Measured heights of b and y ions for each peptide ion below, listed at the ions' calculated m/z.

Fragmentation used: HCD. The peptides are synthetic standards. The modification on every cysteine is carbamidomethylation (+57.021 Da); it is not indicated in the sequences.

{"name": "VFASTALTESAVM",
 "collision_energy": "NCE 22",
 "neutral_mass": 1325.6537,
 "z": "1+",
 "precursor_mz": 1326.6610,
 "Mz": [506.261,577.298,690.382,750.370,791.430,821.407,920.472,1007.504,1078.542,1177.610],
 "abundance": [12,62,100,31,44,31,75,56,75,62],
 "ann": ["b5","b6","b7","y7","b8","y8","b9","b10","b11","b12"]}

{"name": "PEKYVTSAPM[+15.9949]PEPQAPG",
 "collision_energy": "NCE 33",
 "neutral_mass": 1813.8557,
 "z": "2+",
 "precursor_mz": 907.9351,
 "Mz": [173.092,227.103,244.129,355.198,469.241,518.261,560.771,617.329,673.818,695.336,718.377,805.409,876.446,939.424,973.499,1010.461,1120.534,1346.630,1642.778],
 "abundance": [100,32,34,27,39,20,6,19,5,12,12,11,35,9,3,2,14,14,3],
 "ann": ["y2","b2","y3","b3","y5","b4","b10^2+","b5","b12^2+","y7","b6","b7","b8","y9","b9","y10","b10","b12","b15"]}

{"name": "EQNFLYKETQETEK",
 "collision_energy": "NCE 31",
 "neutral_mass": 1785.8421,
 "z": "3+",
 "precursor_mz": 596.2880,
 "Mz": [147.113,258.108,276.155,368.180,372.151,377.203,496.748,506.246,578.280,632.304,634.304,634.822,708.356,735.352,765.378,829.407,864.395,992.490,1155.553,1268.637],
 "abundance": [27,15,12,2,2,25,71,25,100,4,21,83,62,51,87,6,82,39,21,5],
 "ann": ["y1","b2","y2","y6^2+","b3","y3","y8^2+","y4","y9^2+","b5","y5","y10^2+","y11^2+","y6","y12^2+","y13^2+","y7","y8","y9","y10"]}

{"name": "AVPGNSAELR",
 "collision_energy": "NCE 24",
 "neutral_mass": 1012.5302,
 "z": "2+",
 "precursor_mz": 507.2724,
 "Mz": [171.113,288.203,422.220,689.358,746.379,843.432],
 "abundance": [3,1,100,2,3,12],
 "ann": ["b2","y2","y8^2+","y6","y7","y8"]}

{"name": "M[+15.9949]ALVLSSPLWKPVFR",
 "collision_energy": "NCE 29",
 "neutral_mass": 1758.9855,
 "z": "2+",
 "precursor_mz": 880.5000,
 "Mz": [175.119,219.080,322.187,332.164,431.232,518.309,521.813,544.316,565.329,608.846,631.348,646.404,665.388,714.922,718.380,771.464,806.982,832.483,945.567,1042.620,1114.597,1129.652,1216.684,1329.768,1428.836,1541.920],
 "abundance": [9,51,2,100,59,52,4,18,3,6,5,22,12,9,5,14,4,12,1,82,2,41,87,76,34,6],
 "ann": ["y1","b2","y2","b3","b4","y4","y8^2+","b5","y9^2+","y10^2+","b6","y5","y11^2+","y12^2+","b7","y13^2+","y14^2+","y6","y7","y8","b10","y9","y10","y11","y12","y13"]}

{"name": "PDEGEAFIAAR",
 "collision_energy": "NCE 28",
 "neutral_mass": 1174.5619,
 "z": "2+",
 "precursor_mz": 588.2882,
 "Mz": [175.119,213.087,246.156,317.193,342.130,399.151,430.277,528.194,577.346,599.231,648.383,834.447,963.489,1078.516],
 "abundance": [10,87,10,33,55,16,26,33,48,15,73,83,99,100],
 "ann": ["y1","b2","y2","y3","b3","b4","y4","b5","y5","b6","y6","y8","y9","y10"]}